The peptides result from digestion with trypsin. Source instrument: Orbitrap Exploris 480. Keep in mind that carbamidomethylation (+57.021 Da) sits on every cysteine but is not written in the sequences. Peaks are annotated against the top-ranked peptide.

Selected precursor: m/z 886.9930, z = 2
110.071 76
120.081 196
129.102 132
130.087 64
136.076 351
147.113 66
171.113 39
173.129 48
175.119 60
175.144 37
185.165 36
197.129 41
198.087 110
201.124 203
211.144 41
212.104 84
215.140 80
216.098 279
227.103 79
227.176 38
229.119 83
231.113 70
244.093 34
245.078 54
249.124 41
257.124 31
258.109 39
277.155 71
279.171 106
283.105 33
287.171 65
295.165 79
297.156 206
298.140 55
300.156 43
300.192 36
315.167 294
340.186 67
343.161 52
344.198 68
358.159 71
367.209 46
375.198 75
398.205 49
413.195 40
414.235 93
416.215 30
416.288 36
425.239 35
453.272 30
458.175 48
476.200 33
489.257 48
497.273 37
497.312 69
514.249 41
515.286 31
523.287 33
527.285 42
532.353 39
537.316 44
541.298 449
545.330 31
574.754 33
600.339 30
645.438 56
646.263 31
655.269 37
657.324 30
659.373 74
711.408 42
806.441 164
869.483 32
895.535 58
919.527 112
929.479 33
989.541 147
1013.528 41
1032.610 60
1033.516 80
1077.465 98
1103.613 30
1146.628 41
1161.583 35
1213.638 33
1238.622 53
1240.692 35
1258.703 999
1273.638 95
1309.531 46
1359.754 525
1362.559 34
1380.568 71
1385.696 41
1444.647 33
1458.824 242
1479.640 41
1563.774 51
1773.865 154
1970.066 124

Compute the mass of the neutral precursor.
1771.971 Da, from (m/z − 1.00728) × 2.

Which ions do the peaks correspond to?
[(147.11, "y1"), (416.29, "y4"), (545.33, "y5"), (659.37, "y6"), (806.44, "y7"), (919.53, "y8"), (1032.61, "y9"), (1258.70, "y11"), (1359.75, "y12"), (1458.82, "y13"), (216.10, "b2"), (315.17, "b3"), (414.24, "b4"), (515.29, "b5"), (129.10, "y1-H2O"), (130.09, "y1-NH3"), (1240.69, "y11-H2O"), (198.09, "b2-H2O"), (297.16, "b3-H2O"), (298.14, "b3-NH3"), (497.27, "b5-H2O"), (287.17, "a3"), (171.11, "internal GI"), (173.13, "internal TV-CO"), (201.12, "internal TV"), (227.10, "internal PE"), (227.18, "internal LL"), (244.09, "internal NE"), (300.16, "internal EGI"), (300.19, "internal TVV"), (340.19, "internal PEL"), (453.27, "internal PELL"), (600.34, "internal PELLF"), (120.08, "imm. F")]

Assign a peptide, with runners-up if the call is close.
- NTVVTPELLFNEGIVK, confident

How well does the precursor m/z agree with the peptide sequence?
The calculated m/z comes out at 886.9933, for an error of -0.3 ppm.

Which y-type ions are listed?
y1, y4, y5, y6, y7, y8, y9, y11, y12 and y13.